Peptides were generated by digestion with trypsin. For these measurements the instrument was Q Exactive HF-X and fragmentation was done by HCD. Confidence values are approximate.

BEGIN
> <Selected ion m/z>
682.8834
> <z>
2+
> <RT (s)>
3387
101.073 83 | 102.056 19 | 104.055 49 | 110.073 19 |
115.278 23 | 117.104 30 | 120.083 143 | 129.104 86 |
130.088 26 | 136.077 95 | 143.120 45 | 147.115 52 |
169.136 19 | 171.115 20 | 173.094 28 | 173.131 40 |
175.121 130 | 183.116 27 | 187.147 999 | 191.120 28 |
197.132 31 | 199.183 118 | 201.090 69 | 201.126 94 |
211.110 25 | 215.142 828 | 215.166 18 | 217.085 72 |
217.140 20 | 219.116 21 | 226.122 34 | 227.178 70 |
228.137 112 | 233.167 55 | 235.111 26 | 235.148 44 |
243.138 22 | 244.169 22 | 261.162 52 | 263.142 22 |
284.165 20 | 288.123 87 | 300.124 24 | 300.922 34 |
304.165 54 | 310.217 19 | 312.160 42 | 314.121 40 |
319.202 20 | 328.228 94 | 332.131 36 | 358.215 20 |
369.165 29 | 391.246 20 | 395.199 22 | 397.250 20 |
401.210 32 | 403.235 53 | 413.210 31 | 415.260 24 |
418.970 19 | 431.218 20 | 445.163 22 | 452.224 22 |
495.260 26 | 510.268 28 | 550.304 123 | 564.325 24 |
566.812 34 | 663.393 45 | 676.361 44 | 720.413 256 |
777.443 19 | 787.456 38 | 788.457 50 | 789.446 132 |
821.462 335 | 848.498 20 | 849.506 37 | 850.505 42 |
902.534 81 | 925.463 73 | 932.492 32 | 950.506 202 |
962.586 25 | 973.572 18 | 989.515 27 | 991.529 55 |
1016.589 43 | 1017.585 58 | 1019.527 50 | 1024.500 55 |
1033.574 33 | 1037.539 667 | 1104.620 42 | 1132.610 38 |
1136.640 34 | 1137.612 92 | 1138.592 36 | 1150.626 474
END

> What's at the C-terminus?
R, that is, arginine.

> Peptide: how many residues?
It contains 12 residues.

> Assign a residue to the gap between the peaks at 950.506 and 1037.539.
The observed gap, 87.033, agrees with the residue mass of serine (S), 87.032.

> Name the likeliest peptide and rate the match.
TLLSETGLFVER, probability 99%

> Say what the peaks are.
- y1, 175.12
- y2, 304.17
- y3, 403.24
- y4, 550.30
- y5, 663.39
- y6, 720.41
- y7, 821.46
- y8, 950.51
- y9, 1037.54
- y10, 1150.63
- b2, 215.14
- b3, 328.23
- b4, 415.26
- y8-H2O, 932.49
- y9-H2O, 1019.53
- y9-H2O(2+), 510.27
- y10-H2O, 1132.61
- y10-H2O(2+), 566.81
- b2-H2O, 197.13
- b3-H2O, 310.22
- b4-H2O, 397.25
- a2, 187.15
- int GL-CO, 143.12
- int GL, 171.12
- int LS-CO, 173.13
- int LS-H2O, 183.12
- int LL-CO, 199.18
- int LS, 201.13
- int LL, 227.18
- int LF-CO, 233.17
- int LF, 261.16
- int LSET, 431.22
- immonium E, 102.06
- immonium F, 120.08
Likely co-fragmented peptide: TDALIYLTINPK (2+, m/z 681.40): y1 147.12, b2 217.09, y2 244.17, b3 288.12, y3 358.22, b4 401.21, y7 848.50